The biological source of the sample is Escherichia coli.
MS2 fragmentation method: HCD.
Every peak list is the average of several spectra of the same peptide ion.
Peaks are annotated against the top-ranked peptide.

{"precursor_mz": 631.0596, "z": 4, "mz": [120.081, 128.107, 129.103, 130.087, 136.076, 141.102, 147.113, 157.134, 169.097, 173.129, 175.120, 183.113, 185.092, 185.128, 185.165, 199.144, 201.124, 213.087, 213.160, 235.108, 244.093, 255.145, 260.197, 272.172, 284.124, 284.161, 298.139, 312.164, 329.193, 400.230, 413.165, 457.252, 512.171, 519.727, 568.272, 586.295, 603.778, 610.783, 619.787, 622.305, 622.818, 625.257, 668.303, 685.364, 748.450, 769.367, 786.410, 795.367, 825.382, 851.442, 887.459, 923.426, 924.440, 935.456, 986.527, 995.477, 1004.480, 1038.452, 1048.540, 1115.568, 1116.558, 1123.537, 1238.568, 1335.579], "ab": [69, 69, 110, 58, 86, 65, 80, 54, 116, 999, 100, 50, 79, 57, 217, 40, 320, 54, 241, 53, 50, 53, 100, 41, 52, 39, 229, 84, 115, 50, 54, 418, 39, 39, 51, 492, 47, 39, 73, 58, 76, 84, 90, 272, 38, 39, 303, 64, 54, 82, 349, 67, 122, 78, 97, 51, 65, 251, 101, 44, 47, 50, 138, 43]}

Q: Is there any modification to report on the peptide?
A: No, none to report.

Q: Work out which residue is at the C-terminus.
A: Arginine (R).

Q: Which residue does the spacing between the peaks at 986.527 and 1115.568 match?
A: Gap of 129.041 observed, consistent with residue mass 129.043 for glutamate (E).

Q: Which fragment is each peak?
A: 141.102 (PA-CO internal); 169.097 (PA internal); 173.129 (a2); 175.120 (y1); 183.113 (b2-H2O); 185.092 (DP-CO internal); 185.165 (LV-CO internal); 201.124 (b2); 213.087 (DP internal); 213.160 (LV internal); 244.093 (QD internal); 255.145 (y2-NH3); 272.172 (y2); 284.124 (DPA internal); 298.139 (PAE internal); 312.164 (y3-NH3); 329.193 (y3); 400.230 (y4); 413.165 (DPAE internal); 457.252 (y5); 586.295 (y6); 610.783 (b12-H2O++); 619.787 (b12++); 685.364 (y7); 786.410 (y8); 887.459 (y9); 924.440 (b9); 986.527 (y10); 995.477 (b10); 1115.568 (y11); 1116.558 (y11 isotope); 1123.537 (b11); 1238.568 (b12)

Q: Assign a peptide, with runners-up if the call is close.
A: TVSDDGHLVAQDPAEVTTVEGAGPR, 0.99

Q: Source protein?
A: 6-phosphogluconolactonase (pgl, P52697), residues 155 to 179.

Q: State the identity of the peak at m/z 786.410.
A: m/z: 786.410 | Ion: y8 | Description: the last 8 residues (TVEGAGPR), charge 1+